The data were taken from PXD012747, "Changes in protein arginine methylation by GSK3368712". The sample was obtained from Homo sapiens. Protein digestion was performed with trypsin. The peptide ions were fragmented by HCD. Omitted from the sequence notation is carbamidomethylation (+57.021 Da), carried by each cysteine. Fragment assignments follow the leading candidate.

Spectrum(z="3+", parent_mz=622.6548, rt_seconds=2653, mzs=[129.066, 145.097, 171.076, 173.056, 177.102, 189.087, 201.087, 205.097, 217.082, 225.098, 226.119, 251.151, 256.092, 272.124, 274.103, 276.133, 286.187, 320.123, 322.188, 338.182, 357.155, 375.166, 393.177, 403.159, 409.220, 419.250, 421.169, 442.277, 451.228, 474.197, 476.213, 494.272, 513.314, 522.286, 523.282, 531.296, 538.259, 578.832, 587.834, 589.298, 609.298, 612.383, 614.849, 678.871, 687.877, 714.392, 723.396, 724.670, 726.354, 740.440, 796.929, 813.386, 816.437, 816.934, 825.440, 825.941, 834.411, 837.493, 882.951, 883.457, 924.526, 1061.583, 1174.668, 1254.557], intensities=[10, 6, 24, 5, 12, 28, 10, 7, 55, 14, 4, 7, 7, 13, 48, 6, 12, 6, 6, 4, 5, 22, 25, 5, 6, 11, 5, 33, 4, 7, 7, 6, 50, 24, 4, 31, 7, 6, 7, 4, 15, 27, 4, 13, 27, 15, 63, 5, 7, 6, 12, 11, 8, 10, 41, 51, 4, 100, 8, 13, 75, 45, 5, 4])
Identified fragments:
286.19: y2
442.28: y4
513.31: y5
612.38: y6
740.44: y7
837.49: y8
419.25: y8(2+)
924.53: y9
1061.58: y10
531.30: y10(2+)
1174.67: y11
587.83: y11(2+)
687.88: y13(2+)
723.40: y14(2+)
796.93: y15(2+)
825.44: y16(2+)
882.95: y17(2+)
217.08: b2
274.10: b3
421.17: b4
522.29: y10-18(2+)
578.83: y11-18(2+)
678.87: y13-18(2+)
714.39: y14-18(2+)
816.44: y16-18(2+)
816.93: y16-17(2+)
256.09: b3-18
403.16: b4-18
474.20: b5-18
189.09: a2
393.18: a4
129.07: internal-AG
173.06: internal-DG
177.10: internal-GF-28
201.09: internal-AE
205.10: internal-GF
225.10: internal-HS
226.12: internal-PQ
251.15: internal-IH
272.12: internal-AEA
276.13: internal-GFA
320.12: internal-DGF
322.19: internal-AIH
338.18: internal-IHS
409.22: internal-AIHS
451.23: internal-EAIH
825.94: y16(2+) M+1
883.46: y17(2+) M+1
Candidate: TDGFAEAIHSPQVAGVPR(+14.02)
ID confidence: 0.99
Modified residues: methylation on R18
Precursor mass error: -0.3 ppm
Explained intensity: 88%
Bond coverage: 14 of 17
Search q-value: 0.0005
Source protein: Nucleoprotein TPR (TPR, P12270)
Species: Homo sapiens
Measured neutral mass: 1864.943 Da